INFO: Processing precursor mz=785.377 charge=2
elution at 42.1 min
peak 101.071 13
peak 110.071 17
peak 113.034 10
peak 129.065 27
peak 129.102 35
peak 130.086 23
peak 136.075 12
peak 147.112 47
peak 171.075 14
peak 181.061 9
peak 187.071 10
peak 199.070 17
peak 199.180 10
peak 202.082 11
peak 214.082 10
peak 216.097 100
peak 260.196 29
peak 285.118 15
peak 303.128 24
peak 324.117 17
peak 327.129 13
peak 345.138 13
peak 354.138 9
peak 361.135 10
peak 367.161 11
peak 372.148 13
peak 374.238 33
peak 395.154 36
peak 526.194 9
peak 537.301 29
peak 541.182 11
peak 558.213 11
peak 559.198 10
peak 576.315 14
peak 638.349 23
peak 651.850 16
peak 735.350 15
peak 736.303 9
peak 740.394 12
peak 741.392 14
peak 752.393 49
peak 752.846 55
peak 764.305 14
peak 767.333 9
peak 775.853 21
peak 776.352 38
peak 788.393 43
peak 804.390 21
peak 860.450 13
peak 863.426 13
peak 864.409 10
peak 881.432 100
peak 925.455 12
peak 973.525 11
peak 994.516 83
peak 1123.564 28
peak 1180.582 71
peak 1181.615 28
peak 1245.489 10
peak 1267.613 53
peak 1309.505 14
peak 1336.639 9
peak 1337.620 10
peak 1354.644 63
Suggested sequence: TNSSGEIENTYNLK
Match probability: 99%
Competing matches: n/a
PTMs: none; Formula: C65H104N18O27; Theoretical neutral mass: 1568.7318 Da; Matched intensity: 63%; Bonds covered: 12 of 13; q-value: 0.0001; Taxon: Vibrio cholerae; Precursor neutral mass: 1568.739 Da
Ion assignments: 216.097 (b2), 881.432 (y7), 994.516 (y8), 1180.582 (y10), 1354.644 (y12), 1267.613 (y11), 752.393 (y6), 147.112 (y1), 129.102 (y1-H2O), 374.238 (y3), 260.196 (y2), 537.301 (y4), 1123.564 (y9), 303.128 (b3), 130.086 (y1-NH3), 638.349 (y5), 199.070 (b2-NH3), 285.118 (b3-H2O), 863.426 (y7-H2O), 345.138 (internal-ENT), 327.129 (internal-ENT-H2O), 372.148 (b4-H2O), 136.075 (Imm-Y), 202.082 (internal-NS), 558.213 (b6-H2O), 864.409 (y7-NH3), 361.135 (internal-SSGE), 559.198 (b6-NH3), 187.071 (internal-GE), 1337.620 (y12-NH3), 1336.639 (y12-H2O)

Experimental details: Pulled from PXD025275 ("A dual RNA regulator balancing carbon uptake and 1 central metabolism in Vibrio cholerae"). Organism(s): Vibrio cholerae O1 biovar El Tor str. N16961. The digest was prepared with trypsin. Instrument used: Q Exactive Plus. Fragmentation used: HCD.